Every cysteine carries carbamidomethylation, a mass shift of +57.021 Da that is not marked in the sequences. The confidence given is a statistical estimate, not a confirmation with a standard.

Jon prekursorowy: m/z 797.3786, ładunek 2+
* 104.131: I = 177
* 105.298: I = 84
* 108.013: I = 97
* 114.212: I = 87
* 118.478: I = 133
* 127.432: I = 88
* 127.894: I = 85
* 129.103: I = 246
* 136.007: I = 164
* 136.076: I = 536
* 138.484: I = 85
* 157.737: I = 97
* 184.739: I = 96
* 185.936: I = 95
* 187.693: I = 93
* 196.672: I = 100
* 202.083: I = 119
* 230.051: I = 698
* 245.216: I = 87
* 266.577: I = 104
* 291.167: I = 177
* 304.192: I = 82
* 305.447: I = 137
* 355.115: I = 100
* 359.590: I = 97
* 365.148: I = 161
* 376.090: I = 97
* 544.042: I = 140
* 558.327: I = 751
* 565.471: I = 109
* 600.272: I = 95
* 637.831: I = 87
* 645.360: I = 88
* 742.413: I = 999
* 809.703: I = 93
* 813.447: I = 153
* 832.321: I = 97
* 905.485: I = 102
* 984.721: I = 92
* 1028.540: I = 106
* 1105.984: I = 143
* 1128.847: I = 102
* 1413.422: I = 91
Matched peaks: 291.167 [y3+], 558.327 [y6+], 645.360 [y7+], 742.413 [y8+], 813.447 [y9+], 1028.540 [y11+], 202.083 [b2+], 365.148 [b3+], 129.103 [y1-H2O+], 136.076 [imm. Y]
Candidate: NSYSNSQAPSPGLGSK
Posterior probability: 0.99
Mods: none
Chemical formula: C66H104N20O26
Theoretical neutral mass: 1592.7431 Da
Share of listed intensity explained: 45%
Bond coverage: 8 of 15
Taxon: Mus musculus
Observed mass: 1592.743 Da
Residues the ladder does not order: N1-S2, S4-N5, S6-Q7, P11-L13, G14-K16

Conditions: The specimen is from Mus musculus. enzyme=trypsin. What were the spectra measured on? Q Exactive HF. Where isotope peaks gave a fragment's charge, it was converted to its singly charged m/z.